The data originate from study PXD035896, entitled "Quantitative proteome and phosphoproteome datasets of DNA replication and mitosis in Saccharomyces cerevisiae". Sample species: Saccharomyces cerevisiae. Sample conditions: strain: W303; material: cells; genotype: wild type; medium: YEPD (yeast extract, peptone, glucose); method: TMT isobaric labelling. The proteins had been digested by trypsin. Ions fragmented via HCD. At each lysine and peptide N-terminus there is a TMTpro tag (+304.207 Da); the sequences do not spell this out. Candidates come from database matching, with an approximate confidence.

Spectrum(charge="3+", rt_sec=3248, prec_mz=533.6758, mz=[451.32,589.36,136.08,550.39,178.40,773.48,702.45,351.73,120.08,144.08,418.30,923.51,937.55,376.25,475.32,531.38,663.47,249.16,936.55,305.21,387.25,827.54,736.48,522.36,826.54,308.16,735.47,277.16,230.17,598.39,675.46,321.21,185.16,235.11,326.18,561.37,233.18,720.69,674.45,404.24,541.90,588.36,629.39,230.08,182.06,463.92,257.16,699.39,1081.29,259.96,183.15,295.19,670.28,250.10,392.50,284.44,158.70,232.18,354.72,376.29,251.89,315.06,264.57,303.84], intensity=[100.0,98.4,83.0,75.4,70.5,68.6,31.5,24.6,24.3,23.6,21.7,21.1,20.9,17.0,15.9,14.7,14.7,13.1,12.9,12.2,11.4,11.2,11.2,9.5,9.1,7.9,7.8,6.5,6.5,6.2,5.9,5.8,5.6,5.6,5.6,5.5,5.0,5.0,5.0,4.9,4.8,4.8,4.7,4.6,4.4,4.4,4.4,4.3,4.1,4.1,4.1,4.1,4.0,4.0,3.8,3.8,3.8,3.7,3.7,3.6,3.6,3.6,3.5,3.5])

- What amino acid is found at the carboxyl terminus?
  Lysine, K.

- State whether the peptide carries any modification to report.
  None to report.

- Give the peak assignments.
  [(451.32, "y1+ +K"), (550.39, "y2+ +V"), (663.47, "y3+ +L"), (826.54, "y4+ +Y"), (376.25, "b1+ +A"), (475.32, "b2+ +V"), (589.36, "b3+ +N"), (702.45, "b4+ +L"), (773.48, "b5+ +A"), (936.55, "b6+ +Y"), (561.37, "a3+"), (674.45, "a4+"), (235.11, "int. AY"), (249.16, "int. YL-CO"), (277.16, "int. YL"), (136.08, "immonium Y"), (305.21, "tag ion")]

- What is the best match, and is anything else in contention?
  AVNLAYLVK
Confidence in the match: 99%
Alternative assignments: none in contention

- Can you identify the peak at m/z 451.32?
  m/z 451.32 is y1+: the last residue (K), charge 1+.

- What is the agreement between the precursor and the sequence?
  Theory gives m/z 533.6757; the error is then +0.2 ppm.

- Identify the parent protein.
  Probable 2-methylcitrate dehydratase (PDH1, Q12428), residues 260 to 268.

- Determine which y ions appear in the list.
  y1, y2, y3 and y4.